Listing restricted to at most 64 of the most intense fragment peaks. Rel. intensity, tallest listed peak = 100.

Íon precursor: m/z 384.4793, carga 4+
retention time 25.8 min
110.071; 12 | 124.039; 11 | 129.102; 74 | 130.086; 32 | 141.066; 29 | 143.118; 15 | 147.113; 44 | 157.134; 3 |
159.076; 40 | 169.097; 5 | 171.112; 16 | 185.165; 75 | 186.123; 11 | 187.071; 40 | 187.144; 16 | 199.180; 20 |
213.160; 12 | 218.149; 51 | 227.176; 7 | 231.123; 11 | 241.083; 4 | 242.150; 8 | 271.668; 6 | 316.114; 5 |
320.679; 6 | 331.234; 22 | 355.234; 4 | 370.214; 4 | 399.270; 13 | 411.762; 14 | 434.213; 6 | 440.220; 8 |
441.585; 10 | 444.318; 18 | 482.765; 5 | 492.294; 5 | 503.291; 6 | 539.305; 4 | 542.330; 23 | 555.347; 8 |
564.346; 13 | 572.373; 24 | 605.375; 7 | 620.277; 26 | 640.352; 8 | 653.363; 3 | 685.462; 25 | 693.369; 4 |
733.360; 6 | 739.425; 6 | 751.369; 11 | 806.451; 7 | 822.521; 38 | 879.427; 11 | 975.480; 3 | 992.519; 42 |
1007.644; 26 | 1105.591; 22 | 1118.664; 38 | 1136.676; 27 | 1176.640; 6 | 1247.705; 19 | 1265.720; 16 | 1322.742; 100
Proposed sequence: VLGEEGKHIQIIAK, probability 99%
Theoretical neutral mass: 1533.8879 Da | Error: +0.1 ppm | Cleavages seen: 11 of 13 | Source protein: Pyruvate kinase (SMACR_04927, A0A8S8ZME6) | Protein positions: 240-253 | Species: Sordaria macrospora
Peak identities:
110.07	H immonium
129.10	y1-H2O
130.09	y1-NH3
143.12	int LG-CO
147.11	y1
159.08	int GE-CO
171.11	int LG
185.17	a2
186.12	int GK
187.07	int GE
199.18	int II-CO
213.16	b2
218.15	y2
227.18	int II
242.15	int IQ
316.11	int GEE
331.23	y3
355.23	int IQI
411.76	y7^2
441.59	y12^3
444.32	y4
492.29	int HIQI
555.35	y5-NH3
572.37	y5
653.36	y12-NH3^2
685.46	y6
822.52	y7
1007.64	y9
1118.66	y10-H2O
1136.68	y10
1247.71	y11-H2O
1265.72	y11
1322.74	y12

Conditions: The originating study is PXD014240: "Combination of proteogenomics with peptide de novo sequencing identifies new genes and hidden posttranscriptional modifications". Sample: Sordaria macrospora. The sample: strain: R19027 (wild type); genotype: wild type; genome: PRJNA391581; material: mycelium; time: 7 days; medium: BMM liquid medium; method: trypsin digestion, pH 8. Digestion of the proteins employed trypsin.